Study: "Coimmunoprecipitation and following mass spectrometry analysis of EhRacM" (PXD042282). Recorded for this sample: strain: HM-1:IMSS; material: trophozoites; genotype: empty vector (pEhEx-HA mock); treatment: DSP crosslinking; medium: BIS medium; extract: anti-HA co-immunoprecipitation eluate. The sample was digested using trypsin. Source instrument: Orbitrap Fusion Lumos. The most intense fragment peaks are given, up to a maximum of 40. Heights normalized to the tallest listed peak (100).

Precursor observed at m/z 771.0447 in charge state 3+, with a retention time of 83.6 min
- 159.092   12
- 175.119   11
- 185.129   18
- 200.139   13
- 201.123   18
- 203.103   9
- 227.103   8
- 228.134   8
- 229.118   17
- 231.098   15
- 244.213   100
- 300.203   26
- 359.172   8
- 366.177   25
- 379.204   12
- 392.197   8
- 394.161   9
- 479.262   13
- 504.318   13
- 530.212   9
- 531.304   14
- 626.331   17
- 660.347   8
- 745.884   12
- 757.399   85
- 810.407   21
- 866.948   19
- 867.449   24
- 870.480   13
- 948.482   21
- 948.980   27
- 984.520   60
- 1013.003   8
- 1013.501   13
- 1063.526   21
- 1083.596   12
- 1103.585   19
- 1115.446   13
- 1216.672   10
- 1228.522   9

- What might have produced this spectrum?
  - LDADDINEDNLVNLPEAWVR | near certain

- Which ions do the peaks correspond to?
  159.092  imm(W)
175.119  y1
200.139  IN-CO internal
201.123  a2
227.103  PE internal
228.134  IN internal
229.118  b2
379.204  y6^2+
530.212  b5
531.304  y4
660.347  y5
757.399  y6
870.480  y7
948.980  y16^2+
984.520  y8
1083.596  y9
1115.446  b10
1228.522  b11

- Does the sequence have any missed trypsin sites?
  None present.

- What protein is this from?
  Calpain large subunit domain III containing protein (EHI_146330, C4M9C0), residues 522 to 541.